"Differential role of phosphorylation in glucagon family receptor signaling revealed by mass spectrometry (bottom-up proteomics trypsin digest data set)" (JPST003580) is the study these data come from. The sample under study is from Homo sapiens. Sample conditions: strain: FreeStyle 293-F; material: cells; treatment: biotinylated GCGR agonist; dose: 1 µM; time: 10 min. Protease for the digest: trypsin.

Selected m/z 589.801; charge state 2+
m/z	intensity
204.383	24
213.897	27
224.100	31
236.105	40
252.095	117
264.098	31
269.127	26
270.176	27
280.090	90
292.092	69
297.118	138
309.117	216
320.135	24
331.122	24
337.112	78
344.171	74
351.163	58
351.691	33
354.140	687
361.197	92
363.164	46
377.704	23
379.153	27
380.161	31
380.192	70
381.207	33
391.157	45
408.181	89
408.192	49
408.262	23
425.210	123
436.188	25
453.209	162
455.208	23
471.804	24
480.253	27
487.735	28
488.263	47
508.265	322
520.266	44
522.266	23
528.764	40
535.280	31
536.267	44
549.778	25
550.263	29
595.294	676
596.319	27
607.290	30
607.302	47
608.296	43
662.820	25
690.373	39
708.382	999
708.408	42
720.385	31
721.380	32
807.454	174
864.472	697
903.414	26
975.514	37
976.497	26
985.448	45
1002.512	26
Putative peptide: E[+57.0215]QGVLSFWR
Estimated confidence: 0.30
Alternative assignments: [+57.0215]-EQGVLSFWR (confidence 0.30); another sequence or form (confidence 0.40)
Too few site-determining ions to place the modification firmly.
Observed mass: 1177.587 Da
Annotation for the leading candidate:
y2 +WR 361.197
y3 +F 508.265
y4 +S 595.294
y5 +L 708.382
y6 +V 807.454
y7 +G 864.472
y2-NH3 344.171
y5-H2O 690.373
b2-H2O 297.118
b3-H2O 354.140
b4-H2O 453.209